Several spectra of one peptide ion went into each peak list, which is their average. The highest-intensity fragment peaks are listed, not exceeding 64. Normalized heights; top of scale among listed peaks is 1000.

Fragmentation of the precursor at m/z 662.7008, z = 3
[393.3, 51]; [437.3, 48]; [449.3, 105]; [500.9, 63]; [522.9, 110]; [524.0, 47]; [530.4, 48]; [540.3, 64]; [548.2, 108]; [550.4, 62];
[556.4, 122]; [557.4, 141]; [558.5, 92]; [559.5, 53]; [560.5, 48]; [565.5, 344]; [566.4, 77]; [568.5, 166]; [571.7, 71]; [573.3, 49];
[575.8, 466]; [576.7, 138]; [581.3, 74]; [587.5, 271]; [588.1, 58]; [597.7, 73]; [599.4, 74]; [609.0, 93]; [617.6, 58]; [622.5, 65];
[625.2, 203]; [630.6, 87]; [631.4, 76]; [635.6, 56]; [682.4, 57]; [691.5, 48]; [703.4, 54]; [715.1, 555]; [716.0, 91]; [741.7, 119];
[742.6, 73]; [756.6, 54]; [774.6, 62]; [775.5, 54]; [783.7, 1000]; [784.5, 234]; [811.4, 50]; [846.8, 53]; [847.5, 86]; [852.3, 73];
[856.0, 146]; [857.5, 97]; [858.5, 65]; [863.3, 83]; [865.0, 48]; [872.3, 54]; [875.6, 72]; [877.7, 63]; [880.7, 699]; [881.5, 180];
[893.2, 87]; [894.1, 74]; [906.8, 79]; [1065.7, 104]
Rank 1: LIGHHIADEQVTDILRR
Reliability: near certain
Mods: none
Formula: C86H144N28O26
Calculated monoisotopic mass: 1985.0807 Da
Bond coverage: 8 of 16
Source protein: Phenylalanine--tRNA ligase beta subunit (pheT, P07395)
Position in protein: 416-432
Protein's organism: Escherichia coli
Fragment matches:
500.9 → y8 2+
522.9 → y13 3+
556.4 → y9-H2O 2+
557.4 → y4
565.5 → y9 2+
568.5 → y14 3+
587.5 → y15 3+
625.2 → y16 3+
715.1 → y12 2+
783.7 → y13 2+
857.5 → b8
858.5 → b8 isotope
880.7 → y15 2+

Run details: Taxonomy: Escherichia coli. Fragmentation technique: CID. Fragments were measured at unit resolution, so match them within 0.5 m/z.